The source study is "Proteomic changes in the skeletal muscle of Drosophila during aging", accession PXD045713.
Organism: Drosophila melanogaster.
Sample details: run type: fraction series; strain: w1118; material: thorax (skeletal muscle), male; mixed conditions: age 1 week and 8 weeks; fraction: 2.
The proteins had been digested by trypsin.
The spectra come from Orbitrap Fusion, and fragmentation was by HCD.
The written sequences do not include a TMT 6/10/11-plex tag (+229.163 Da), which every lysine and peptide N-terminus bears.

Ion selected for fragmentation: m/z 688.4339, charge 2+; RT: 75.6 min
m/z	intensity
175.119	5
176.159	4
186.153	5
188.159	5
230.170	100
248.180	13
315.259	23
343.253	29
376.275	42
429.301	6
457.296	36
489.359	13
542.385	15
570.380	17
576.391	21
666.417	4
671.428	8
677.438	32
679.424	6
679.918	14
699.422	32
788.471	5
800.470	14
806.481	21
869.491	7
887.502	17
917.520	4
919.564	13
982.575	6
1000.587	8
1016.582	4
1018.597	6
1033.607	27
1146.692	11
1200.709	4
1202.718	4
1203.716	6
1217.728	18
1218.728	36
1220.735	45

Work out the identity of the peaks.
230.170,intact tag
376.275,y1
457.296,b2
677.438,y4
699.422,b4
343.253,b1
1033.607,y7
315.259,a1
576.391,y3
806.481,y5
887.502,b6
570.380,b3
542.385,a3
800.470,b5
679.918,p-NH3^2
919.564,y6
489.359,y2
1000.587,b7
671.428,a4
869.491,b6-H2O
679.424,p-H2O^2
429.301,a2
982.575,b7-H2O
788.471,y5-H2O
1016.582,y7-NH3

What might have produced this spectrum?
LNLETSLK - 99%